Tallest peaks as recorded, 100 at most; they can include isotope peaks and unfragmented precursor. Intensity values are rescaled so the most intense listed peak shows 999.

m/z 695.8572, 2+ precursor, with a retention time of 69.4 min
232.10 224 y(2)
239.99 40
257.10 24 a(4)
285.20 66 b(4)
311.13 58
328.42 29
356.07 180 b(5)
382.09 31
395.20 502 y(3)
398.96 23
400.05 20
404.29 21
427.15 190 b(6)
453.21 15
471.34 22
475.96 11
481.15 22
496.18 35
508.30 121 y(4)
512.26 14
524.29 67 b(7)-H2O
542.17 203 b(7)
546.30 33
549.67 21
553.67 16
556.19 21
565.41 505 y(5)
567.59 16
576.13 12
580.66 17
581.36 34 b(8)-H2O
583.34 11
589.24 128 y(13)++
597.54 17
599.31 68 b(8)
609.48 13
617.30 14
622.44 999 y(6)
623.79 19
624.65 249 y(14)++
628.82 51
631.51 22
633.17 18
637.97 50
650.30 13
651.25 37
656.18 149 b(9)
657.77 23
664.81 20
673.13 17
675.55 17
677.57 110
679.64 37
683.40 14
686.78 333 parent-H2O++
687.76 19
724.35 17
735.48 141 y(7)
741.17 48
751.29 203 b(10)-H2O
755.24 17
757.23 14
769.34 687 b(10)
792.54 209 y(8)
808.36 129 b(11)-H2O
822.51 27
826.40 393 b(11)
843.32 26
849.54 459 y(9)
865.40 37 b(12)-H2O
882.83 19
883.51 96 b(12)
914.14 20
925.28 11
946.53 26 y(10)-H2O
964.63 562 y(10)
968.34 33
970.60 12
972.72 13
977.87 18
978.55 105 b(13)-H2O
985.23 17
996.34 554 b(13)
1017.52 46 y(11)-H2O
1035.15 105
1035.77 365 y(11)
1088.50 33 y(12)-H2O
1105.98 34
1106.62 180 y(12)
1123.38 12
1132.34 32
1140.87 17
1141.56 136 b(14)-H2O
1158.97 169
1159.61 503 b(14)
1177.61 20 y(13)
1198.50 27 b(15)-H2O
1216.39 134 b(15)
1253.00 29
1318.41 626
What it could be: {"AAAAAADGGLGGLYGR": 0.99}
Molecular formula: C59H95N19O20 | Precursor error: -0.2 ppm | Bonds covered: 14 of 15 | Source protein: Major ampullate spidroin 3B variant 1 (MaSp3B1, A0A8X6WL15) | Order not shown by the fragments: none

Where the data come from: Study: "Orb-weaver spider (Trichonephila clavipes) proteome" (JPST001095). The sample is from Trichonephila clavipes. Conditions of this sample: material: dragline silk. Proteins were digested with trypsin. Acquired on LTQ Orbitrap. Low-resolution MS/MS; allow 0.5 m/z on fragment masses.